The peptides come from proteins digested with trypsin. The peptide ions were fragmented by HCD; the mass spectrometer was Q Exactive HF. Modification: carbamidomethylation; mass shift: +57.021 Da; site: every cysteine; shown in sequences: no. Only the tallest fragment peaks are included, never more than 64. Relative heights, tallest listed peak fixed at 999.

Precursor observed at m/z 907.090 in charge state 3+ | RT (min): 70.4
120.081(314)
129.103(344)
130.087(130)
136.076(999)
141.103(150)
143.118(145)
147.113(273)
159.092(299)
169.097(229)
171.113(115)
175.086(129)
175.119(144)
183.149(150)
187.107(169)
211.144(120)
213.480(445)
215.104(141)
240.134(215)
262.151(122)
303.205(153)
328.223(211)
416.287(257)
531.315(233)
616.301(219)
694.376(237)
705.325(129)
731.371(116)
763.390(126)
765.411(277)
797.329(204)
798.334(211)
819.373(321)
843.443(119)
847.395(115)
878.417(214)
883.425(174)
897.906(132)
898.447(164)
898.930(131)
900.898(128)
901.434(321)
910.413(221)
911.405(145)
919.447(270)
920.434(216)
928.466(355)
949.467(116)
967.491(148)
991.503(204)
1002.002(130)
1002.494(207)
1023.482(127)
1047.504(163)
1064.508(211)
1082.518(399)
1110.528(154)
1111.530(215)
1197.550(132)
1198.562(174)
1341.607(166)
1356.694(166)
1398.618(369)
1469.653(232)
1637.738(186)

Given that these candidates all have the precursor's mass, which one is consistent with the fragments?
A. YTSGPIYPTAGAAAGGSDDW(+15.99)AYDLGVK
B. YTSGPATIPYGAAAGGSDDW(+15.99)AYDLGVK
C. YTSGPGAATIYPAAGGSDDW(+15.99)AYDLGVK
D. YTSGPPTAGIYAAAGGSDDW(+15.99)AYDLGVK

Option: C; peptide: YTSGPGAATIYPAAGGSDDW(+15.99)AYDLGVK.

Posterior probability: 0.90
Marked peaks:
129.103 y1-18
130.087 y1-17
136.076 Imm-Y
141.103 internal PA-28
143.118 internal LG-28
147.113 y1
159.092 Imm-W
169.097 internal PA
171.113 internal LG
240.134 internal PAA
303.205 y3
416.287 y4
531.315 y5
694.376 y6
705.325 b8
765.411 y7
819.373 y16(2+)
900.898 y17(2+)
901.434 b10-18
919.447 b10
949.467 y8-18
967.491 y8
1064.508 b11-18
1082.518 b11
1197.550 y10
1198.562 y10 M+1
1341.607 y12
1398.618 y13
1469.653 y14
1637.738 b18